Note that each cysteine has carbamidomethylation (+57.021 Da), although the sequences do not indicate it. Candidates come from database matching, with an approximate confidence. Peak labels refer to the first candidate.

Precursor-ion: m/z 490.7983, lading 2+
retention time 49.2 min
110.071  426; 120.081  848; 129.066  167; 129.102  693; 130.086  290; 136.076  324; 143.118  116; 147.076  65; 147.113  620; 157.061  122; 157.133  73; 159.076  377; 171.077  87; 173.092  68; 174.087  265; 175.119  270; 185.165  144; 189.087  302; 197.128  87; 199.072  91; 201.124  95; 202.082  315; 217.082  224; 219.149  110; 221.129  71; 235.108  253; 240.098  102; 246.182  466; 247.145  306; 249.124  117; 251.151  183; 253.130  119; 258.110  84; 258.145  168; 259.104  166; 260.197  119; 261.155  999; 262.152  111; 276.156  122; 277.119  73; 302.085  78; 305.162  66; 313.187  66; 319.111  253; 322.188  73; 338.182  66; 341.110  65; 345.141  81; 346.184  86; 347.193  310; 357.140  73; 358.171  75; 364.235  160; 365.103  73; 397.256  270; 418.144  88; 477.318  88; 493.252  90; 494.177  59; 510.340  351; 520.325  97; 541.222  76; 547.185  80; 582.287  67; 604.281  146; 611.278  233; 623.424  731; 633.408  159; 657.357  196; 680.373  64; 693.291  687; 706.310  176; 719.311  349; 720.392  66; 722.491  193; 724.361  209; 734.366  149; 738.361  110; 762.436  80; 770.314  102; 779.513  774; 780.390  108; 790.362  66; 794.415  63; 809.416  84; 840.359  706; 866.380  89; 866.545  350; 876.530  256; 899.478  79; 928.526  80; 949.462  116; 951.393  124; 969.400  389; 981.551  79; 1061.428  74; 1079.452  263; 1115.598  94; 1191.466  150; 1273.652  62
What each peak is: 147.113 [y1+ +K], 260.197 [y2+ +L], 397.256 [y3+ +H], 510.340 [y4+ +L], 623.424 [y5+ +I], 722.491 [y6+ +V], 779.513 [y7+ +G], 866.545 [y8+ +S], 202.082 [b2+ +NS], 259.104 [b3+ +G], 358.171 [b4+ +V], 129.102 [y1-H2O+], 130.086 [y1-NH3+], 174.087 [a2+], 364.235 [internal ILH], 477.318 [internal ILHL], 110.071 [H immonium]
Peptide call: NSGVILHLK
Certainty: 99%
Modified residues: none | Molecular formula: C44H77N13O12 | Monoisotopic mass: 979.5815 Da | Precursor mass error: +0.6 ppm | Intensity explained: 29% | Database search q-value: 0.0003 | Observed mass: 979.582 Da

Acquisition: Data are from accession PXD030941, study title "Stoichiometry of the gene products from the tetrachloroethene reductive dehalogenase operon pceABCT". Protease used: trypsin. The instrument was Orbitrap Exploris 480.